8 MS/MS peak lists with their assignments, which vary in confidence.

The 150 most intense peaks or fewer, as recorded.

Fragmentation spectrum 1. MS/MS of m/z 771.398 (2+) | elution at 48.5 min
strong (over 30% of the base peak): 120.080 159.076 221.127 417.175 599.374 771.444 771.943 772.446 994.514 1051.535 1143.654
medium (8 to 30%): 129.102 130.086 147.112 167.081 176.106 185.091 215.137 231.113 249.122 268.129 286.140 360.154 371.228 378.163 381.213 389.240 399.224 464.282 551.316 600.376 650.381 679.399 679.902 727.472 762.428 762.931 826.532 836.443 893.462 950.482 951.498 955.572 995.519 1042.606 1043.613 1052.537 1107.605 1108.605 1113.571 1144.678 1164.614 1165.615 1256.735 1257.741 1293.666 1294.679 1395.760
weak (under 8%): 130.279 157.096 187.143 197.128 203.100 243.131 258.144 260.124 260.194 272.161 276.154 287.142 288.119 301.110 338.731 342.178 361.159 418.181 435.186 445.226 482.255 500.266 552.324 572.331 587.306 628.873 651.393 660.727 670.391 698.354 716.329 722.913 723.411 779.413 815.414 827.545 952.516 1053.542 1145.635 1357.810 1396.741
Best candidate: FTEITNE[+57.0215]VSGFIK
P(correct): 70%
Other contenders: FTE[+57.0215]ITNEVSGFIK - 5%; anything else - 25%
Neutral mass: 1540.781 Da
Fragment matches for the first candidate: 120.08 (imm F), 129.10 (y1-18), 130.09 (y1-17), 147.11 (y1), 221.13 (a2), 231.11 (b2-18), 249.12 (b2), 260.19 (y2), 360.15 (b3-18), 361.16 (b3-18+i), 378.16 (b3), 445.23 (TEIT internal), 464.28 (y4), 551.32 (y5), 552.32 (y5+i), 650.38 (y6), 836.44 (y7), 950.48 (y8), 1051.54 (y9), 1052.54 (y9+i), 1053.54 (y9+2i), 1164.61 (y10), 1165.62 (y10+i), 1293.67 (y11), 1294.68 (y11+i)

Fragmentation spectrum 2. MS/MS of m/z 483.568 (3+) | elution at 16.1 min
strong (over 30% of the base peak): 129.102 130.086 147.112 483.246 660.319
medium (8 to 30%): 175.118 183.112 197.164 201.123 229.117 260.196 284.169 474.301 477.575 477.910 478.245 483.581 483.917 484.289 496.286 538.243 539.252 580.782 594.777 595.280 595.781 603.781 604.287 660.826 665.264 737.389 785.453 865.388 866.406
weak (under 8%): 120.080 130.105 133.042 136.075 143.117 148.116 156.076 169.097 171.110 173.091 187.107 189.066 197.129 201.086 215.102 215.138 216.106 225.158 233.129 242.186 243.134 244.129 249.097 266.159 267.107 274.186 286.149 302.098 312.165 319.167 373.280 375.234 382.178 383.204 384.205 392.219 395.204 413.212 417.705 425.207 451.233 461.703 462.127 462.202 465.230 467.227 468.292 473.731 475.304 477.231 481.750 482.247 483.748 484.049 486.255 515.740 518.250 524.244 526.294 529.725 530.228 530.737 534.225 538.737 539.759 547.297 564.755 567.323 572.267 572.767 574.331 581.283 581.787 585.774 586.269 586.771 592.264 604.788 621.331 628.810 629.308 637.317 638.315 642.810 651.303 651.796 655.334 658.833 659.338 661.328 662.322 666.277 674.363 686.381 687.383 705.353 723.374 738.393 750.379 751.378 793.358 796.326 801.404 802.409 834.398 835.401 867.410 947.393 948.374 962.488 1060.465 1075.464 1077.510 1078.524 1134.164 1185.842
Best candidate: MDRFDKELEHK as its M+1 isotope
P(correct): 90%
Neutral mass: 1447.682 Da (M+1 peak)
Fragment matches: 120.08 (imm F), 129.10 (y1-18), 130.09 (y1-17), 130.11 (y1-18+i), 147.11 (y1), 148.12 (y1+i), 266.16 (y2-18), 267.11 (b4-17^2), 284.17 (y2), 319.17 (y5-18^2), 392.22 (y6^2), 395.20 (y3-18), 413.21 (y3), 461.70 (b7^2), 462.20 (b7^2+i), 477.23 (precursor-18^3), 518.25 (b8^2), 526.29 (y4), 637.32 (y5-18), 638.32 (y5-18+i), 651.30 (b10^2), 655.33 (y5), 658.83 (y10^2), 659.34 (y10^2+i), 665.26 (b5), 793.36 (b6)

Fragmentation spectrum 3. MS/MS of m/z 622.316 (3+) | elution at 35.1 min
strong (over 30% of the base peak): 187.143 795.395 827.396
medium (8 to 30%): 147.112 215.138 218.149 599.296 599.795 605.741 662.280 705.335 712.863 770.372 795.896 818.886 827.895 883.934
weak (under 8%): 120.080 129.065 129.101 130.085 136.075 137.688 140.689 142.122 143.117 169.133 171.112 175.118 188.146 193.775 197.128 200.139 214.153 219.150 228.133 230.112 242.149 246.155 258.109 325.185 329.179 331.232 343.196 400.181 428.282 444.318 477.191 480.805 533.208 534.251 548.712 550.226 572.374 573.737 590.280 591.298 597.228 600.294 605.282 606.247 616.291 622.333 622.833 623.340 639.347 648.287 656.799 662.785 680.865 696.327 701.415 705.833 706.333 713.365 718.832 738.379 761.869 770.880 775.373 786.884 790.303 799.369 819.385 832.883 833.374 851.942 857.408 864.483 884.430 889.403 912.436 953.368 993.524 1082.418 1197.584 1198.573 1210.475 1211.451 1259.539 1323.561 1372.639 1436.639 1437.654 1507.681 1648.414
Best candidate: LGATLPDPSTLH[+57.0215]TEEAR
P(correct): 35%
Other contenders: anything else - 65%
Neutral mass: 1863.926 Da
Fragment matches: 143.12 (a2), 171.11 (b2), 175.12 (y1), 214.15 (a3), 242.15 (b3), 246.16 (y2), 325.19 (b4-18), 343.20 (b4), 400.18 (y6^2), 590.28 (y10-18^2), 599.30 (y10^2), 599.80 (y10^2+i), 600.29 (y10^2+2i), 605.28 (y5), 648.29 (y11-17^2), 656.80 (y11^2), 696.33 (y12-18^2), 705.34 (y12^2), 705.83 (y12^2+i), 706.33 (y12^2+2i), 761.87 (y13^2), 799.37 (y6), 1197.58 (y10)

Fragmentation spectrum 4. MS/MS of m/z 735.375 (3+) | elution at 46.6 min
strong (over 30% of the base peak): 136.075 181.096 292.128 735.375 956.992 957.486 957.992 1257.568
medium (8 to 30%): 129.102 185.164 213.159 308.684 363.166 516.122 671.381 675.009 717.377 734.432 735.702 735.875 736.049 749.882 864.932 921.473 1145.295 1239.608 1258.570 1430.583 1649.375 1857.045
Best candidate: YQALTEPSELDTGKELFIK, carrying a sodium ion in place of a proton (+21.982 Da) at an undetermined site
P(correct): 40%
Other contenders: anything else - 60%
Neutral mass: 2203.103 Da
Fragment matches: 129.10 (y1-18), 136.08 (imm Y), 292.13 (b2), 363.17 (b3), 735.38 (precursor^3), 735.70 (precursor^3+i), 749.88 (y13^2), 864.93 (y15^2), 921.47 (y16^2), 956.99 (y17^2), 957.49 (y17^2+i), 957.99 (y17^2+2i)

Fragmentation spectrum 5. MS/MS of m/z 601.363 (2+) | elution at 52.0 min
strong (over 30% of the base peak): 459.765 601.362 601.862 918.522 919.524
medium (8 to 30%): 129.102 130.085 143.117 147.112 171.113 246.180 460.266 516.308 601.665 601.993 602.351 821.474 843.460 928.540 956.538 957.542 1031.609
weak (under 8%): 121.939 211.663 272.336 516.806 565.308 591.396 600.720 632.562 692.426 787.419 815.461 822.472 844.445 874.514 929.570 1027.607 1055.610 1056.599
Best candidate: no confident match
Neutral mass: 1200.711 Da

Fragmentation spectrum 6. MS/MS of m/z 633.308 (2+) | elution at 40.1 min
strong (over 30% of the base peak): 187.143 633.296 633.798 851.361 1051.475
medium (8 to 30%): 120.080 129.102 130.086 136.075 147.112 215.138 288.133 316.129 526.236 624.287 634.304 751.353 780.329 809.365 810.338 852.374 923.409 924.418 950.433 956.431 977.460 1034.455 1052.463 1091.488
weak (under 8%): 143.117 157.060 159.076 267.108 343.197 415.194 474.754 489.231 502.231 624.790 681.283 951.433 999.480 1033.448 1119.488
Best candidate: TIQIESDFYK with a sodium ion in place of a proton (+21.982 Da); the site is not settled
P(correct): 90%
Neutral mass: 1264.601 Da
Fragment matches: 120.08 (imm F), 129.10 (y1-18), 130.09 (y1-17), 136.08 (imm Y), 147.11 (y1), 187.14 (a2), 215.14 (b2), 343.20 (b3), 526.24 (y8^2), 681.28 (y5), 809.37 (b7), 923.41 (y7), 924.42 (y7+i), 956.43 (b8), 1033.45 (y8-18), 1034.46 (y8-17), 1051.48 (y8), 1119.49 (b9)

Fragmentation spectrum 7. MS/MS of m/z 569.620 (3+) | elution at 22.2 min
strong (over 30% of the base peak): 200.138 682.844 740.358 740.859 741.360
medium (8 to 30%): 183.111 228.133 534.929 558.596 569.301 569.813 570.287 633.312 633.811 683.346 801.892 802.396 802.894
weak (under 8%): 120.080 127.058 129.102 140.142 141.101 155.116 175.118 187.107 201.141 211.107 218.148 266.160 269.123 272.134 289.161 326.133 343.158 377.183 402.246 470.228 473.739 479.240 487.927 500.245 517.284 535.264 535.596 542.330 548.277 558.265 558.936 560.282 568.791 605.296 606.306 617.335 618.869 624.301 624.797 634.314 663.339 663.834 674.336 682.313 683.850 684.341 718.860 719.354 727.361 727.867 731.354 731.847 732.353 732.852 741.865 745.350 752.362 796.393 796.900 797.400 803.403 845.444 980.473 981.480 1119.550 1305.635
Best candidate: NLDVERP[+15.9949]SYTNLNR
P(correct): 55%
Other contenders: anything else - 45%
Neutral mass: 1705.838 Da
Fragment matches: 175.12 (y1), 200.14 (a2), 201.14 (a2+i), 211.11 (b2-17), 228.13 (b2), 272.13 (y2-17), 289.16 (y2), 326.13 (b3-17), 343.16 (b3), 402.25 (y3), 500.25 (DVER internal), 560.28 (y9-17^2), 617.34 (y5), 624.30 (y10-18^2), 624.80 (y10-17^2), 633.31 (y10^2), 633.81 (y10^2+i), 634.31 (y10^2+2i), 674.34 (y11-17^2), 682.84 (y11^2), 683.35 (y11^2+i), 683.85 (y11^2+2i), 727.36 (b6), 731.35 (y12-18^2), 731.85 (y12-17^2), 732.35 (y12-17^2+i), 732.85 (y12-17^2+2i), 740.36 (y12^2), 740.86 (y12^2+i), 741.36 (y12^2+2i), 741.87 (y12^2+3i), 796.90 (y13^2), 797.40 (y13^2+i), 980.47 (y8), 981.48 (y8+i), 1119.55 (y9-17)

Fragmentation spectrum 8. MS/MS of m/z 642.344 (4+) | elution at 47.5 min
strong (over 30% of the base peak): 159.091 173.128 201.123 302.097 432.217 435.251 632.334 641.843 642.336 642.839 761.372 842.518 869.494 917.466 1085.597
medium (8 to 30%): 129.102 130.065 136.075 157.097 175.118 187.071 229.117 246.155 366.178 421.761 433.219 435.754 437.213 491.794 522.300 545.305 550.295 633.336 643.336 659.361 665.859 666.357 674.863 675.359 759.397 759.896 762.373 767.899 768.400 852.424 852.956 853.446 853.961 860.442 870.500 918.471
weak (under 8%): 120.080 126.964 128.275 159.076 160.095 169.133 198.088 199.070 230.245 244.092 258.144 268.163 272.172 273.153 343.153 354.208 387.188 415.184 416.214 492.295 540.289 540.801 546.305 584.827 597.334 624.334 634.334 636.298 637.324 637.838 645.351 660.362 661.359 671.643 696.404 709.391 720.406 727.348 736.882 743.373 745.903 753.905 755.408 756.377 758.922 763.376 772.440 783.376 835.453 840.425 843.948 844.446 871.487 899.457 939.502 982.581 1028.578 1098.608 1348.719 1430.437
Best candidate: EVHALSSGAKPVATWLGVESLGEAR as its M+2 isotope
P(correct): 98%
Neutral mass: 2565.347 Da (M+2 peak)
Fragment matches: 129.10 (GV-28 internal), 157.10 (GV internal), 159.08 (GE-28 internal), 159.09 (imm W), 160.10 (imm W+i), 175.12 (y1), 187.07 (GE internal), 201.12 (a2), 229.12 (b2), 246.16 (y2), 258.14 (SLG internal), 268.16 (PVA internal), 273.15 (y5^2), 366.18 (b3), 387.19 (ESLG internal), 432.22 (y4), 433.22 (y4+i), 437.21 (b4), 522.30 (a5), 545.31 (y5), 546.31 (y5+i), 550.30 (b5), 624.33 (b13^2), 632.33 (y6), 633.34 (y6+i), 634.33 (y6+2i), 637.32 (b6), 641.84 (precursor^4), 665.86 (b14-18^2), 666.36 (b14-17^2), 674.86 (b14^2), 675.36 (b14^2+i), 743.37 (y7-18), 759.40 (b15-17^2), 759.90 (b15-17^2+i), 761.37 (y7), 762.37 (y7+i), 763.38 (y7+2i), 767.90 (b15^2), 768.40 (b15^2+i), 843.95 (b17-18^2), 844.45 (b17-17^2), 852.42 (b9), 852.96 (b17^2), 860.44 (y8), 899.46 (y9-18), 917.47 (y9), 918.47 (y9+i), 1348.72 (b14)

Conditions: Sample origin: Caenorhabditis elegans. Conditions of this sample: material: embryos; treatment: heat stress (26 °C); extract: GFP-Trap immunoprecipitation. Peptides were generated by digestion with trypsin. Instrument and fragmentation method: Orbitrap Exploris 480, HCD.